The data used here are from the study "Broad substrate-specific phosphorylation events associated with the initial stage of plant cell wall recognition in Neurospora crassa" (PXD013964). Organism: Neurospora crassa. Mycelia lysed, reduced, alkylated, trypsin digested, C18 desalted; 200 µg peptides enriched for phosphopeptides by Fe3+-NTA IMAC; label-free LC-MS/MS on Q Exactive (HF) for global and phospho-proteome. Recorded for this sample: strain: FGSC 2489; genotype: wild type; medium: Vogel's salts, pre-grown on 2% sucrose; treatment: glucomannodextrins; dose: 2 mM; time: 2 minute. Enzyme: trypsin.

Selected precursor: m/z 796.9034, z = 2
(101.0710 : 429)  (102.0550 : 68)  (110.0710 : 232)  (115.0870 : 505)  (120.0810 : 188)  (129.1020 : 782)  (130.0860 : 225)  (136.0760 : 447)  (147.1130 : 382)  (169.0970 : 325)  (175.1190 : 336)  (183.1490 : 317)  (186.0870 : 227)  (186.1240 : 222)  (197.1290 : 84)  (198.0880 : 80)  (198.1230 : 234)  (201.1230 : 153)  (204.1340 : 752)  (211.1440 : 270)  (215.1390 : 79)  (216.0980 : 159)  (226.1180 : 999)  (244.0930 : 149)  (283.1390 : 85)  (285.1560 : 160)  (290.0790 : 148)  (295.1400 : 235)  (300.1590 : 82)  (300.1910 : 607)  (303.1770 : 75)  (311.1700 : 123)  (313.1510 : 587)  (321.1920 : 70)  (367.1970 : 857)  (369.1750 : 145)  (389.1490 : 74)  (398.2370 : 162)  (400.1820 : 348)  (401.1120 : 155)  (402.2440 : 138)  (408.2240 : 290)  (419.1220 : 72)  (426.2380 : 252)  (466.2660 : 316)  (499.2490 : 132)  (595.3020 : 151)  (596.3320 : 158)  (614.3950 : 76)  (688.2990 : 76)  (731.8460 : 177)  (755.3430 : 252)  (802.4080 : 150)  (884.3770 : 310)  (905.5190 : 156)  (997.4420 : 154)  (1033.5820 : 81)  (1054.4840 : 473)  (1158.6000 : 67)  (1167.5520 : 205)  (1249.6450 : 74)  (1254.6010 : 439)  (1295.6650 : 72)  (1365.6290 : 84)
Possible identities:
#1 IPQSLGIEC[+57.0215]EVYGK 0.99
Molecular formula: C70H113N17O23S
Calculated monoisotopic mass: 1591.7916 Da
Intensity explained: 69%
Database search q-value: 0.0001
From protein: Cystathionine beta-synthase (NCU08216, Q7S3M7)
Protein positions: 35-48
Organism: Neurospora crassa
Measured neutral mass: 1591.792 Da
Marked peaks:
(101.0710 : 429)(immonium Q)  (102.0550 : 68)(immonium E)  (110.0710 : 232)(unassigned)  (115.0870 : 505)(unassigned)  (120.0810 : 188)(unassigned)  (129.1020 : 782)(y1-H2O)  (130.0860 : 225)(y1-NH3)  (136.0760 : 447)(immonium Y)  (147.1130 : 382)(y1)  (169.0970 : 325)(unassigned)  (175.1190 : 336)(unassigned)  (183.1490 : 317)(a2)  (186.0870 : 227)(unassigned)  (186.1240 : 222)(y2-H2O)  (197.1290 : 84)(unassigned)  (198.0880 : 80)(int QS-H2O)  (198.1230 : 234)(int PQ-CO)  (201.1230 : 153)(int SL)  (204.1340 : 752)(y2)  (211.1440 : 270)(b2)  (215.1390 : 79)(unassigned)  (216.0980 : 159)(int QS)  (226.1180 : 999)(int PQ)  (244.0930 : 149)(unassigned)  (283.1390 : 85)(unassigned)  (285.1560 : 160)(unassigned)  (290.0790 : 148)(int EC[+57.0215])  (295.1400 : 235)(int PQS-H2O)  (300.1590 : 82)(unassigned)  (300.1910 : 607)(unassigned)  (303.1770 : 75)(unassigned)  (311.1700 : 123)(unassigned)  (313.1510 : 587)(int PQS)  (321.1920 : 70)(b3-H2O)  (367.1970 : 857)(y3)  (369.1750 : 145)(unassigned)  (389.1490 : 74)(int C[+57.0215]EV)  (398.2370 : 162)(a4)  (400.1820 : 348)(unassigned)  (401.1120 : 155)(int EC[+57.0215]E-H2O)  (402.2440 : 138)(unassigned)  (408.2240 : 290)(b4-H2O)  (419.1220 : 72)(int EC[+57.0215]E)  (426.2380 : 252)(b4)  (466.2660 : 316)(y4)  (499.2490 : 132)(unassigned)  (595.3020 : 151)(y5)  (596.3320 : 158)(b6)  (614.3950 : 76)(unassigned)  (688.2990 : 76)(unassigned)  (731.8460 : 177)(y13-NH3 2+)  (755.3430 : 252)(y6)  (802.4080 : 150)(unassigned)  (884.3770 : 310)(y7)  (905.5190 : 156)(unassigned)  (997.4420 : 154)(unassigned)  (1033.5820 : 81)(unassigned)  (1054.4840 : 473)(y9)  (1158.6000 : 67)(unassigned)  (1167.5520 : 205)(y10)  (1249.6450 : 74)(unassigned)  (1254.6010 : 439)(y11)  (1295.6650 : 72)(unassigned)  (1365.6290 : 84)(y12-NH3)